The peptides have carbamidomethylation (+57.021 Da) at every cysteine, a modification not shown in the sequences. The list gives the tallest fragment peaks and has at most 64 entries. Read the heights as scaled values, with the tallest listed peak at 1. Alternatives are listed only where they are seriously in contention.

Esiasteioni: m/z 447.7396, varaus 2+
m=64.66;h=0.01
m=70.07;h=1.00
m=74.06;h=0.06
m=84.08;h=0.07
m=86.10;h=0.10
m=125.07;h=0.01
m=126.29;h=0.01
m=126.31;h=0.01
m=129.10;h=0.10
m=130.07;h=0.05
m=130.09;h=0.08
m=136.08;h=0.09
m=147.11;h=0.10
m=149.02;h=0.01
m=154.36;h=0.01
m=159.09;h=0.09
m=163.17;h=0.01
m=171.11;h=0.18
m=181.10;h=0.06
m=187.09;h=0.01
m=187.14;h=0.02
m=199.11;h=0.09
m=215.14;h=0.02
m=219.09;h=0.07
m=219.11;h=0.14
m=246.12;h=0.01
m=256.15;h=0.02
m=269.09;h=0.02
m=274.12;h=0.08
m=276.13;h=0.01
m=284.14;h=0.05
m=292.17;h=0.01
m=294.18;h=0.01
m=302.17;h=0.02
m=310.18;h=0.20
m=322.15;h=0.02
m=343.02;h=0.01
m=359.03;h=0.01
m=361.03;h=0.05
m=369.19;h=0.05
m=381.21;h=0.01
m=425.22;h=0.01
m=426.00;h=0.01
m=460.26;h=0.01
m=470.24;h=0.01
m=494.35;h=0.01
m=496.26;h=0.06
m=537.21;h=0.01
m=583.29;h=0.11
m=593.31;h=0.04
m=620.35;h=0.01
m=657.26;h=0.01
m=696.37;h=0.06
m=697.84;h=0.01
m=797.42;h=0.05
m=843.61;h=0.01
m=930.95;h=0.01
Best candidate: PTISWYK (prob. 99%)
Mods: none; Backbone bonds with an ion: 6 of 6; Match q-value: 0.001; Protein: Bent, isoform F (bt, D1YSG0); Location: 7677-7683; Precursor neutral mass: 893.465 Da; Order not fixed by the main ion series: none
Peak labels:
70.07  immonium P
310.18  y2+
171.11  a2+
583.29  y4+
86.10  immonium L/I
147.11  y1+
129.10  y1-H2O+
136.08  immonium Y
159.09  immonium W
199.11  b2+
130.09  y1-NH3+
274.12  internal SW
84.08  immonium K-NH3
181.10  b2-H2O+
696.37  y5+
496.26  y3+
74.06  immonium T
797.42  y6+
215.14  internal TI
187.14  internal TI-CO
302.17  internal TIS
246.12  internal SW-CO
292.17  y2-H2O+
294.18  b3-H2O+
381.21  b4-H2O+

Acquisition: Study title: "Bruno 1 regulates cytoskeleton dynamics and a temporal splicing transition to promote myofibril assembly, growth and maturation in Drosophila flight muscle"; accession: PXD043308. The biological source of the sample is Drosophila melanogaster. Conditions of this sample: material: flight muscle. Digested with trypsin. Mass spectrometer: Q Exactive HF. Fragmentation method: HCD.